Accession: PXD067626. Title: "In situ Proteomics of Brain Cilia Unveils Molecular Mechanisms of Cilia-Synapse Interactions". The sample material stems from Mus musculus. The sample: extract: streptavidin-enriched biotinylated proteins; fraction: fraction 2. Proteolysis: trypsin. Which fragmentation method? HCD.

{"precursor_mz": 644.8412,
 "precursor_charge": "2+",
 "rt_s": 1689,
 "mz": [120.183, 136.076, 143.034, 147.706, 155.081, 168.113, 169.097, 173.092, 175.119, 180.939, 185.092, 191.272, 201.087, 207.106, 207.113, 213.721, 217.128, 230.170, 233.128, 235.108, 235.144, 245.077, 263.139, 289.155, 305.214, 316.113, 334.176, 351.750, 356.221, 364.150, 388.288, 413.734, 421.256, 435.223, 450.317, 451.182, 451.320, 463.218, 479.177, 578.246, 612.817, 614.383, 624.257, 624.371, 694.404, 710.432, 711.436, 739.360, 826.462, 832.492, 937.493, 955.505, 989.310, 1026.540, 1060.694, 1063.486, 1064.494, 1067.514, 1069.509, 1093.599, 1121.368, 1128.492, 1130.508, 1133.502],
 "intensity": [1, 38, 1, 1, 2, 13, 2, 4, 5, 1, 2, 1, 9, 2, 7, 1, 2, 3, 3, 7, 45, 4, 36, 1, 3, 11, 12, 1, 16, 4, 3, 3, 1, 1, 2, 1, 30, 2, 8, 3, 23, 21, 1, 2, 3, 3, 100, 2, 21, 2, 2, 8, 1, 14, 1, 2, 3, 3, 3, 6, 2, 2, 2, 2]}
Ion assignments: {"y1 +K[+304.2071]": 451.32, "y2 +Y": 614.38, "y3 +P": 711.44, "y4 +D": 826.46, "y4 2+": 413.73, "y5 +E": 955.51, "y6 +A": 1026.54, "b2 +VY": 263.14, "b3 +A": 334.18, "b4 +E": 463.22, "b5 +D": 578.25, "y3-NH3": 694.40, "y5-H2O": 937.49, "a2": 235.14, "a4": 435.22, "internal AE-CO": 173.09, "internal AE": 201.09, "internal YA-CO": 207.11, "internal YA": 235.11, "internal ED": 245.08, "internal AED": 316.11, "internal YAE": 364.15, "internal YAED": 479.18, "immonium Y": 136.08, "intact tag": 305.21}
Assignment: VYAEDPYK[+304.2071] [99%]
Mods: a TMTpro tag on K8; Formula: C54[13C]7H90N10[15N]2O18; Precursor error: +0.5 ppm; Cleavages seen: 6 of 7; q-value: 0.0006; Organism: Mus musculus; Neutral mass: 1287.668 Da